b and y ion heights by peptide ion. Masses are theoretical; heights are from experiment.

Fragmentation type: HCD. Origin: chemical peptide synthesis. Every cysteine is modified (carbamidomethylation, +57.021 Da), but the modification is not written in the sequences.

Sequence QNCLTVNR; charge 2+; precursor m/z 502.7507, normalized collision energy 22
175.12 ... 14 (y1+)
243.11 ... 18 (b2+)
289.16 ... 38 (y2+)
381.70 ... 17 (y6++)
388.23 ... 42 (y3+)
403.14 ... 6 (b3+)
438.72 ... 7 (y7++)
489.28 ... 100 (y4+)
516.22 ... 3 (b4+)
602.36 ... 38 (y5+)
762.39 ... 35 (y6+)
876.44 ... 6 (y7+)

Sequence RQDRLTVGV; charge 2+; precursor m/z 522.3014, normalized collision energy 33
118.09 ... 24 (y1+)
175.11 ... 85 (y2+)
274.18 ... 18 (y3+)
278.65 ... 58 (b4++)
285.17 ... 17 (b2+)
335.19 ... 9 (b5++)
385.72 ... 43 (b6++)
400.19 ... 100 (b3+)
435.25 ... 30 (b7++)
444.25 ... 8 (y8++)
463.76 ... 48 (b8++)
644.41 ... 100 (y6+)
759.44 ... 33 (y7+)
887.49 ... 78 (y8+)

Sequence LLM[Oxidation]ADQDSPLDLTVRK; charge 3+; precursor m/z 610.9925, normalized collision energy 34
147.11 ... 3 (y1+)
227.18 ... 37 (b2+)
303.21 ... 12 (y2+)
308.71 ... 4 (y5++)
374.21 ... 16 (b3+)
402.28 ... 17 (y3+)
445.25 ... 4 (b4+)
471.29 ... 46 (y8++)
503.33 ... 52 (y4+)
514.81 ... 23 (y9++)
560.27 ... 4 (b5+)
572.32 ... 9 (y10++)
616.41 ... 60 (y5+)
636.35 ... 24 (y11++)
693.86 ... 22 (y12++)
729.38 ... 47 (y13++)
731.44 ... 96 (y6+)
802.90 ... 44 (y14++)
844.53 ... 33 (y7+)
941.58 ... 100 (y8+)
1028.61 ... 44 (y9+)
1143.64 ... 33 (y10+)
1386.72 ... 11 (y12+)
1457.76 ... 3 (y13+)

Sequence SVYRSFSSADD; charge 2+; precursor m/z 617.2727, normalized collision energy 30
134.04 ... 31 (y1+)
187.11 ... 29 (b2+)
249.07 ... 100 (y2+)
320.11 ... 12 (y3+)
370.69 ... 3 (b6++)
407.14 ... 5 (y4+)
414.21 ... 2 (b7++)
457.72 ... 4 (b8++)
494.17 ... 4 (y5+)
506.27 ... 10 (b4+)
550.75 ... 2 (b10++)
593.30 ... 6 (b5+)
740.37 ... 30 (b6+)
827.40 ... 32 (b7+)
985.47 ... 67 (b9+)
1047.44 ... 40 (y9+)
1100.50 ... 16 (b10+)

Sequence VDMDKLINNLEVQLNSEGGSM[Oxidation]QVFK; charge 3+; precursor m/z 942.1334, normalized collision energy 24
147.11 ... 18 (y1+)
215.10 ... 7 (b2+)
294.18 ... 44 (y2+)
393.25 ... 11 (y3+)
461.17 ... 6 (b4+)
521.31 ... 8 (y4+)
522.26 ... 14 (b9++)
543.25 ... 5 (y10++)
578.81 ... 13 (b10++)
589.27 ... 11 (b5+)
600.27 ... 10 (y11++)
643.33 ... 52 (b11++)
656.81 ... 13 (y12++)
668.34 ... 7 (y5+)
692.86 ... 21 (b12++)
702.35 ... 21 (b6+)
720.84 ... 13 (y13++)
755.38 ... 14 (y6+)
756.89 ... 60 (b13++)
770.38 ... 19 (y14++)
812.40 ... 26 (y7+)
813.43 ... 37 (b14++)
815.43 ... 47 (b7+)
834.90 ... 8 (y15++)
869.42 ... 100 (y8+)
913.97 ... 19 (b16++)
929.48 ... 13 (b8+)
948.46 ... 5 (y17++)
998.46 ... 76 (y9+)
1043.52 ... 21 (b9+)
1085.49 ... 57 (y10+)
1118.57 ... 6 (y20++)
1156.60 ... 20 (b10+)
1199.54 ... 82 (y11+)
1266.11 ... 8 (b23++)
1285.65 ... 44 (b11+)
1312.62 ... 44 (y12+)
1384.71 ... 36 (b12+)
1440.68 ... 17 (y13+)
1512.77 ... 17 (b13+)
1539.75 ... 7 (y14+)
1625.86 ... 8 (b14+)